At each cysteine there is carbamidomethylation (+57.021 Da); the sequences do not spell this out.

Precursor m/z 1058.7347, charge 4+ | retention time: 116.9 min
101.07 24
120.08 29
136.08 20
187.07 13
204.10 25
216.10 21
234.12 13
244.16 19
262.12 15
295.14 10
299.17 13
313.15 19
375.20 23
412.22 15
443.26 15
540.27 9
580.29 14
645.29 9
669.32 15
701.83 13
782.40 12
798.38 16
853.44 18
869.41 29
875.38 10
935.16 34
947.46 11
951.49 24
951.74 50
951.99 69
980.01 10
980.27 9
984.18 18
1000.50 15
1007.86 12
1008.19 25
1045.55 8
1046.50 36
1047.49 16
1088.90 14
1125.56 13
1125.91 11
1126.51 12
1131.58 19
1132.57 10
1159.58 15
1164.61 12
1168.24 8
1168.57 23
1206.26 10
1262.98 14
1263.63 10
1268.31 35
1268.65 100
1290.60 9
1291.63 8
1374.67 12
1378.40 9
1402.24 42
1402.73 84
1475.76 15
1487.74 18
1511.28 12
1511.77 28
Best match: VAQPCEIAPCYLFLATCQDSSYFTGQVLHPN[Deamidated]GGM[Oxidation]VVNA
How sure: 0.50
Competing matches: -
Observed mass: 4230.910 Da
Peak labels:
- 120.08: F immonium
- 869.41: b(8)
- 204.10: y(2)
- 101.07: Q immonium
- 136.08: Y immonium
- 798.38: b(7)
- 299.17: b(3)
- 187.07: y(2)-NH3
- 875.38: y(9)

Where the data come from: Sample details: material: tempeh; extract: SDS lysate, S-Trap tryptic peptides. For digestion, trypsin was used. Spectra from Orbitrap Exploris 480, fragmentation method HCD.